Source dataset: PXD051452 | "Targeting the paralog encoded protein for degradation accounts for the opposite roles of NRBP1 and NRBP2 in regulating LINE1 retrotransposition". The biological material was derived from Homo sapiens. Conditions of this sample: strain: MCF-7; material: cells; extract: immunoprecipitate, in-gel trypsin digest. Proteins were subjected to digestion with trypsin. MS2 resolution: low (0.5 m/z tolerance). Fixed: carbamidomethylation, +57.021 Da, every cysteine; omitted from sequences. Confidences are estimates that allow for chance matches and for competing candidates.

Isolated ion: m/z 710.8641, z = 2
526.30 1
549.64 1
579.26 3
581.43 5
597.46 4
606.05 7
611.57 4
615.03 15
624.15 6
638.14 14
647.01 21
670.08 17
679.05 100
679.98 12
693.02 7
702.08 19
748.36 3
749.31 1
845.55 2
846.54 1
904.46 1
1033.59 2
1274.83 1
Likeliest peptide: KATM[Oxidation]QGDREQLK, 0.99
Mods: oxidation on M4
Calculated mass: 1419.7140 Da
Precursor error: -0.3 ppm
Share of listed intensity explained: 30%
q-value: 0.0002
From protein: Activity-dependent neuroprotector homeobox protein (ADNP, Q9H2P0)
Protein positions: 1016-1027
Protein's organism: Homo sapiens
Peak annotations:
526.30 1 unassigned
549.64 1 unassigned
579.26 3 unassigned
581.43 5 b10^2
597.46 4 unassigned
606.05 7 unassigned
611.57 4 y10^2
615.03 15 unassigned
624.15 6 unassigned
638.14 14 b11^2 or y11-H2O^2
647.01 21 y11^2
670.08 17 unassigned
679.05 100 unassigned
679.98 12 unassigned
693.02 7 unassigned
702.08 19 p-H2O^2
748.36 3 b7
749.31 1 b7 13C
845.55 2 y7
846.54 1 y7 13C
904.46 1 b8
1033.59 2 b9
1274.83 1 unassigned